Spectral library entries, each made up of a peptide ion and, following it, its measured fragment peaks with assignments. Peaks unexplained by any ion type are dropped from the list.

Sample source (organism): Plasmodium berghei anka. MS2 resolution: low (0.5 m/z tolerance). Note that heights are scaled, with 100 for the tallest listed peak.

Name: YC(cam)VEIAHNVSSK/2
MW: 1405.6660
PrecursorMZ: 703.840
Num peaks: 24
129.1 34 y1-H2O
147.1 24 y1
234.1 33 y2
321.1 33 y3
324.1 100 b2
420.2 17 y4
423.2 22 b3
534.2 42 y5
535.3 18 y5 13C
653.2 14 y6-H2O
671.2 60 y6
672.3 19 y6 13C
708.2 13 a6
736.2 12 b6
742.3 71 y7
743.4 19 y7 13C
855.3 68 y8
856.4 13 y8 13C
966.4 27 y9-H2O
984.4 79 y9
985.4 23 y9 13C
1083.5 81 y10
1084.4 23 y10 13C
1243.5 13 y11
Estimated probability: 99%

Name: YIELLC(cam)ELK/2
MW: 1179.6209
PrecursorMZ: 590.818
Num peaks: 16
129.1 37 y1-H2O
147.1 17 y1
243.1 12 y2-NH3
249.1 100 a2
260.2 14 y2
277.1 28 b2
371.1 12 y3-H2O
389.2 12 y3
406.1 10 b3
549.2 24 y4
662.2 22 y5
775.3 23 y6
886.4 13 y7-H2O
904.3 72 y7
905.3 29 y7 13C
1017.3 13 y8
Estimated probability: 99%

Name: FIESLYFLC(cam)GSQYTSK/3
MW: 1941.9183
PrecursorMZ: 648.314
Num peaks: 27
216.1 11 y2-H2O
233.1 61 a2
243.1 10 b2-H2O
261.2 27 b2
335.2 26 y3
390.2 13 b3
459.1 19 b4-H2O
466.0 17 y8²⁺
477.2 19 b4
498.2 30 y4
572.1 17 b5-H2O
590.3 13 b5
626.3 14 y5
713.2 21 y6
714.3 9 y6 13C
735.3 9 b6-H2O
753.3 21 b6
754.2 12 b6 13C
770.3 76 y7
771.2 39 y7 13C
900.3 9 b7
930.3 100 y8
931.2 48 y8 13C
1043.4 25 y9
1044.3 16 y9 13C
1190.4 13 y10
1191.3 10 y10 13C
Estimated probability: 99%

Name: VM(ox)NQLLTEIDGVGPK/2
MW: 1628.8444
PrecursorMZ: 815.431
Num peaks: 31
147.1 13 y1
226.1 25 y2-H2O
244.1 27 y2
247.1 40 b2
301.2 70 y3
361.1 19 b3
400.1 14 y4
439.1 15 y5-H2O
457.2 69 y5
458.2 14 y5 13C
472.1 10 b4-NH3
489.1 21 b4
572.2 30 y6
585.2 11 b5-NH3
602.2 16 b5
685.2 34 y7
686.2 11 y7 13C
797.2 10 y8-NH3
897.3 10 y9-H2O
915.4 89 y9
916.3 26 y9 13C
1010.4 14 y10-H2O
1028.4 100 y10
1029.4 23 y10 13C
1141.5 59 y11
1142.5 18 y11 13C
1252.5 10 y12-NH3
1269.5 12 y12
1366.6 10 y13-NH3
1383.6 44 y13
1384.6 13 y13 13C
Estimated probability: 99%